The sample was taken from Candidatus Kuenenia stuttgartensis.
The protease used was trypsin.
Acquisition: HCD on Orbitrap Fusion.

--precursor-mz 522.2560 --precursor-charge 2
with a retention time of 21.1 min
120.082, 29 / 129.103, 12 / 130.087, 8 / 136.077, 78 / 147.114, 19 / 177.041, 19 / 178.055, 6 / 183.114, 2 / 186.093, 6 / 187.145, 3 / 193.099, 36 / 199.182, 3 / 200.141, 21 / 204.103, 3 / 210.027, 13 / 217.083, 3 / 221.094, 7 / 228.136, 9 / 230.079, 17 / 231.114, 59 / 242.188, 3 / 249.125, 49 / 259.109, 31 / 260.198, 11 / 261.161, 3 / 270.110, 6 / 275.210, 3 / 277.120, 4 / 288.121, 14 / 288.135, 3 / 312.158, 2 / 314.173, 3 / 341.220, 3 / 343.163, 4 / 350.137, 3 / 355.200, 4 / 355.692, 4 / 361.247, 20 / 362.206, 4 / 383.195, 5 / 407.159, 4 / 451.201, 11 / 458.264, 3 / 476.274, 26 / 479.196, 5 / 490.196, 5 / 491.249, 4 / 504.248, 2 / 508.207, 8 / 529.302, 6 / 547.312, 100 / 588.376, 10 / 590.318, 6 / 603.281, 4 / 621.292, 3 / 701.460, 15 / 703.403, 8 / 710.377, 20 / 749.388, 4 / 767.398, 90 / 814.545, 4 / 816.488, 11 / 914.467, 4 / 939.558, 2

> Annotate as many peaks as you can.
- y5, 547.312
- y7, 767.398
- imm(Y), 136.077
- a2, 249.125
- int(GY-CO), 193.099
- b2-H2O, 259.109
- imm(F), 120.082
- y4, 476.274
- y6, 710.377
- y3, 361.247
- y1, 147.114
- int(ADT), 288.121
- y1-H2O, 129.103
- y2, 260.198
- y1-NH3, 130.087
- int(GY), 221.094
- y5-H2O, 529.302
- int(ADT-H2O), 270.110
- b4-H2O, 479.196
- y7-H2O, 749.388
- y8, 914.467
- y6²⁺, 355.692
- b2, 277.120
- int(GYAD), 407.159
- int(DT), 217.083
- y4-H2O, 458.264
- y2-H2O, 242.188
- int(YAD), 350.137

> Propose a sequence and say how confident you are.
EFGYADTIK - 0.99

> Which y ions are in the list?
y1, y2, y3, y4, y5, y6, y7 and y8.

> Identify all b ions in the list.
b2.